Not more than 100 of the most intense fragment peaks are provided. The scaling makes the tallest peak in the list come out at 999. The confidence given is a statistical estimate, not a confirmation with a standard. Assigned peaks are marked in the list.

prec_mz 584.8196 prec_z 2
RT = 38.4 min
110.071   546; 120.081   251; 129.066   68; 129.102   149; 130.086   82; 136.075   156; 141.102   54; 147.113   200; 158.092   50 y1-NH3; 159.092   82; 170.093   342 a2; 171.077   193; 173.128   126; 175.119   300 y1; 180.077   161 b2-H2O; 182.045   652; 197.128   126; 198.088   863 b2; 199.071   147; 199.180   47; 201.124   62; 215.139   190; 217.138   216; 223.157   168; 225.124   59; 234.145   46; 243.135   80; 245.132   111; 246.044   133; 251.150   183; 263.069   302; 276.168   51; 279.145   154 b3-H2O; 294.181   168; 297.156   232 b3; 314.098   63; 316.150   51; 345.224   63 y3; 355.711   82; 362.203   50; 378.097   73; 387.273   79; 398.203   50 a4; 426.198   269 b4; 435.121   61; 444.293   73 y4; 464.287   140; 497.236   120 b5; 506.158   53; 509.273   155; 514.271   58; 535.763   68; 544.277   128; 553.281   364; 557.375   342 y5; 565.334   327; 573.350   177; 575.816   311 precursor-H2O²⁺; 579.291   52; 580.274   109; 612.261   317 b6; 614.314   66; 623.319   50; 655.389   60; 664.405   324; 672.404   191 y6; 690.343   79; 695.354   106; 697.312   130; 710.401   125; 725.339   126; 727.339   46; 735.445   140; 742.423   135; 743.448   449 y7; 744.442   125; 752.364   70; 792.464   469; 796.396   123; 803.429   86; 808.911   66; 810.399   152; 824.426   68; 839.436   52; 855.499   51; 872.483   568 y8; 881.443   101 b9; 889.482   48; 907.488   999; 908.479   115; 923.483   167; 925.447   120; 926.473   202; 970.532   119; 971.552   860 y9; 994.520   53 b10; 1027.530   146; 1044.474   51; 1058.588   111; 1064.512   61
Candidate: QS(-18.01)VEADIVGLR [85%]
Mass error: -0.1 ppm | Bond coverage: 9 of 10 | Residues the ladder does not order: Q1-S2

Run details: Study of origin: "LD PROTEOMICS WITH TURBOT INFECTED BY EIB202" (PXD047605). The origin of the sample is Scophthalmus maximus. Sample conditions: material: liver lipid droplets; time: 48 hours post-injection; treatment: PBS injection (control). Digestion protease: trypsin. Acquired on Q Exactive HF with HCD.